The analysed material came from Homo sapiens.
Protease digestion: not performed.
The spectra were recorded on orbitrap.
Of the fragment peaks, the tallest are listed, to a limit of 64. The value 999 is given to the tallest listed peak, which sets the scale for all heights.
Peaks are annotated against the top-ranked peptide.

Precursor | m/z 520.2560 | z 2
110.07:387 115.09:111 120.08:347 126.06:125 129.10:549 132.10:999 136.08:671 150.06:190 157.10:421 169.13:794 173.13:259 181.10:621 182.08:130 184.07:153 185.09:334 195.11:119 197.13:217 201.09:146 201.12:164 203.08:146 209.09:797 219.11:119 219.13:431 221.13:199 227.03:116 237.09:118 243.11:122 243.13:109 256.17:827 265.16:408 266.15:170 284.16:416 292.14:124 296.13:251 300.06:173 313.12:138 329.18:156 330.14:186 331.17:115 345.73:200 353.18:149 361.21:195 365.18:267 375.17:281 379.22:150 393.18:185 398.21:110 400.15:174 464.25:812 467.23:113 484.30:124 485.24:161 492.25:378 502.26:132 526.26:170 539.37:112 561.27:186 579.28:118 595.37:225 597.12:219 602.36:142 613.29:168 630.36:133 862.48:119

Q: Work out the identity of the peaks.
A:
- y1 +L, 132.10
- y2 +S, 219.13
- b2 +(pyro)-QP, 209.09
- b3 +S, 296.13
- b4 +P, 393.18
- b5 +V, 492.25
- b6 +S, 579.28
- y2-18, 201.12
- y3-18, 329.18
- b4-18, 375.17
- b6-18, 561.27
- a2, 181.10
- a4, 365.18
- a5, 464.25
- internal SPV-18, 266.15
- internal SPV, 284.16
- internal SNQ, 330.14
- internal PVSN, 398.21
- internal PVSNQ, 526.26
- internal PVSNQS, 613.29

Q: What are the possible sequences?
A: (pyro)-QPSPVSNQSL - 0.99